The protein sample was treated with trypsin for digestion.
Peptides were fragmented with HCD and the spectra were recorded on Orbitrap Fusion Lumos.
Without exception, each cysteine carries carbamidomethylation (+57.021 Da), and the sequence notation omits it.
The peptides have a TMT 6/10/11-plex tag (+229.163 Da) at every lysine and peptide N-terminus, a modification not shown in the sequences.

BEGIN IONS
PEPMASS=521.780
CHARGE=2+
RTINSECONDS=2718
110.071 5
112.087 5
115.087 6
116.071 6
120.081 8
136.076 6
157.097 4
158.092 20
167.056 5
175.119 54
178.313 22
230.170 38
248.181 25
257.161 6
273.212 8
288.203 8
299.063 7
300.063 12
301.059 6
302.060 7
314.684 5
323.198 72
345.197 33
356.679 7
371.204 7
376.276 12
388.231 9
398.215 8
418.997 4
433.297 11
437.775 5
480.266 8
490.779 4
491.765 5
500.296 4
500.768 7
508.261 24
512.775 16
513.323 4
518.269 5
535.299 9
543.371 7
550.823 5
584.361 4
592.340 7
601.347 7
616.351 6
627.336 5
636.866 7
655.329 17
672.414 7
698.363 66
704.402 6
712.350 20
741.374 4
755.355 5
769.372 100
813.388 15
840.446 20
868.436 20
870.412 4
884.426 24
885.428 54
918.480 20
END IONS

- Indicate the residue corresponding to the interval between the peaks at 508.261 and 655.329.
  The two peaks differ by 147.068; this matches phenylalanine (F), residue mass 147.068.

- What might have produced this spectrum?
  DYFGGVR, very strong

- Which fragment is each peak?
  y1 +R = 175.12; y4 +GGV = 388.23; y5 +F = 535.30; y6 +Y = 698.36; b1 +D = 345.20; b2 +Y = 508.26; b3 +F = 655.33; b4 +G = 712.35; b5 +G = 769.37; b6 +V = 868.44; y1-NH3 = 158.09; y2-NH3 = 257.16; y4-NH3 = 371.20; y5-NH3 = 518.27; a2 = 480.27; a3 = 627.34; a5 = 741.37; a6 = 840.45; parent-H2O 2+ = 512.78; int GV = 157.10; immonium R-NH3 = 112.09; immonium F = 120.08; immonium Y = 136.08; intact tag = 230.17

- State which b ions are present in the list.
  b1, b2, b3, b4, b5 and b6.

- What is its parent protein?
  (thale cress) hypothetical protein (AT9943_LOCUS17971, A0A7G2FB81), residues 333 to 339; the same sequence is also encoded elsewhere (other genes: 7).

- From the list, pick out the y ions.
  y1, y4, y5 and y6.